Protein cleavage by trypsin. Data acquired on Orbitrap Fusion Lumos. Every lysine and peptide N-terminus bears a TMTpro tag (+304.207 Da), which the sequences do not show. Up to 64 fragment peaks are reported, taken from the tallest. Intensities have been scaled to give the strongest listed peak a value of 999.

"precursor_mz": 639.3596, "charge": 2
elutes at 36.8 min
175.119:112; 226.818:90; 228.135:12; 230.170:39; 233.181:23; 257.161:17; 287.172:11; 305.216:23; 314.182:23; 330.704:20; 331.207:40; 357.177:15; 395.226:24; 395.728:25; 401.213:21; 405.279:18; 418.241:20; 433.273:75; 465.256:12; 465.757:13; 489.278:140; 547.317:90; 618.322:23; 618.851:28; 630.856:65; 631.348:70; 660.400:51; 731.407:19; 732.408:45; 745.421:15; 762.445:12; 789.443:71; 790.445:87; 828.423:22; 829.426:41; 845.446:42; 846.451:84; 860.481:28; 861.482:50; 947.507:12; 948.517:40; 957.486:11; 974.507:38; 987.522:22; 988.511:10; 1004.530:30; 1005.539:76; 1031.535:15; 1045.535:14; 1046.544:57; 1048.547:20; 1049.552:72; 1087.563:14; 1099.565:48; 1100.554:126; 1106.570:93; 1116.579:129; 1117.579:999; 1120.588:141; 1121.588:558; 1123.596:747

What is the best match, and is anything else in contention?
QNLEASGVR
Estimated confidence: high
Alternative assignments: none

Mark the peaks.
175.119 -> y1, 331.207 -> y3, 418.241 -> y4, 489.278 -> y5, 618.322 -> y6, 731.407 -> y7, 845.446 -> y8, 433.273 -> b1, 547.317 -> b2, 660.400 -> b3, 789.443 -> b4, 860.481 -> b5, 947.507 -> b6, 1004.530 -> b7, 257.161 -> y2-NH3, 314.182 -> y3-NH3, 401.213 -> y4-NH3, 828.423 -> y8-NH3, 405.279 -> a1, 305.216 -> intact tag

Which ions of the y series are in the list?
y1, y3, y4, y5, y6, y7 and y8.